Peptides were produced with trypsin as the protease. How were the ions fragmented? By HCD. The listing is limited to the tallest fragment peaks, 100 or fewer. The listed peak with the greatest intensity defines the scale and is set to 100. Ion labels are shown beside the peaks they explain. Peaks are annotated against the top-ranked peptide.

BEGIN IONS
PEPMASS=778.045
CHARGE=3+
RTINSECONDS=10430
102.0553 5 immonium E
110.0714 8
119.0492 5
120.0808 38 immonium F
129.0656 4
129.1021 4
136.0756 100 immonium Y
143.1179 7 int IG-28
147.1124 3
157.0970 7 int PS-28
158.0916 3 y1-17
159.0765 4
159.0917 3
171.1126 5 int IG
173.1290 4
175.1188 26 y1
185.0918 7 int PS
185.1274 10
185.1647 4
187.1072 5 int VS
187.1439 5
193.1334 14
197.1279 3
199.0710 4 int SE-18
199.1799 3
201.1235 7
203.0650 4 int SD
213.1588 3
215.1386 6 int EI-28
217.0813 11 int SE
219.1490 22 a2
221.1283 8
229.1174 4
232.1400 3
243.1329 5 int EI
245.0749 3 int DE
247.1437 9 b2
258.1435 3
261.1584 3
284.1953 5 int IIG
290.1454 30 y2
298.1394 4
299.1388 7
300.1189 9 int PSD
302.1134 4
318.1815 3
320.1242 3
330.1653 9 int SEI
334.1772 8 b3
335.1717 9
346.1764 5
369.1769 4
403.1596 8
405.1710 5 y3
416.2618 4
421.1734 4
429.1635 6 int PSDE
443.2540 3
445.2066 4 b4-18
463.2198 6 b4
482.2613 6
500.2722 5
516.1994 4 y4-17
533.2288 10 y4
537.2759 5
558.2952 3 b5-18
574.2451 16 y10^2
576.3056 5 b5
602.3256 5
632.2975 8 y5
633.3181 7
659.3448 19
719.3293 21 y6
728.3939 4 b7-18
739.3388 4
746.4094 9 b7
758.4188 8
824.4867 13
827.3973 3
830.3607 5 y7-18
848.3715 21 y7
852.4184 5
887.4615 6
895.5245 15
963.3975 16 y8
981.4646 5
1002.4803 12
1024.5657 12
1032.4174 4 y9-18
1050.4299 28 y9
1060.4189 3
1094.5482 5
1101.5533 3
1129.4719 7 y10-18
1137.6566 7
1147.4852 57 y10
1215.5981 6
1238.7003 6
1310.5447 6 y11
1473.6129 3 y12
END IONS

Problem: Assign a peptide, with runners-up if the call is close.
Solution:
  FVSEIIGIYYPSDESVQDDR, 99%